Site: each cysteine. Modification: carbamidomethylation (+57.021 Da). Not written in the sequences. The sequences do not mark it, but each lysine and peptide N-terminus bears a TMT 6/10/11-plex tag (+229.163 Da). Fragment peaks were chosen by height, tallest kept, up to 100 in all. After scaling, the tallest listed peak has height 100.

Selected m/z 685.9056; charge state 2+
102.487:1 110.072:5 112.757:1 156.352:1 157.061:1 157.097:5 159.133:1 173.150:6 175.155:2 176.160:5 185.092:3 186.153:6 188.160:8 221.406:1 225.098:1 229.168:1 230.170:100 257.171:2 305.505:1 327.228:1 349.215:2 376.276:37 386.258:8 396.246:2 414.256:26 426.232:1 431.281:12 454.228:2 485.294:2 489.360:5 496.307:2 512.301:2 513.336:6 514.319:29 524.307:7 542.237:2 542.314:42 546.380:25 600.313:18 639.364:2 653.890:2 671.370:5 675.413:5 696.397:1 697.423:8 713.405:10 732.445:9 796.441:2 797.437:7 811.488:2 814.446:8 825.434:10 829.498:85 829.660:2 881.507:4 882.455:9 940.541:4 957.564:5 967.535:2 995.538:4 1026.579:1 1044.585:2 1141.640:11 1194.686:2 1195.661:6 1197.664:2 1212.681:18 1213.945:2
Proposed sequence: PSQPGEGLK
P(correct): 0.90
Other candidates: none
Modifications: only the fixed ones
Chemical formula: C55[13C]8H105N13[15N]2O18
Calculated mass: 1369.7971 Da
Cleavages seen: 8 of 8
Observed mass: 1369.797 Da
Order not shown by the fragments: none
Annotated peaks:
230.170: intact tag
327.228: b1
376.276: y1
386.258: a2
396.246: b2-H2O
414.256: b2
454.228: int. PGEGL
489.360: y2
514.319: a3
524.307: b3-H2O
542.314: b3
546.380: y3
639.364: b4
696.397: b5
732.445: y5
797.437: a6
811.488: y6-H2O
825.434: b6
829.498: y6
882.455: b7
940.541: y7-NH3
957.564: y7
967.535: a8
995.538: b8
1026.579: y8-H2O
1044.585: y8

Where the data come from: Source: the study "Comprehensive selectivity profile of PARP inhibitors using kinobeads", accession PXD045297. Material from Homo sapiens was analysed. Kinobeads competition pull-down with PARP inhibitors (olaparib, talazoparib, niraparib) in a lysate mix of human cell lines and placenta, in a 9-point dose-response with TMT quantification. The aim is to find kinase off-targets of each inhibitor. Conditions of this sample: material: lysate mix of HEK293, K-562, HepG2 cells and placenta; method: kinobeads pull-down, TMT labelled. The peptides come from proteins digested with trypsin.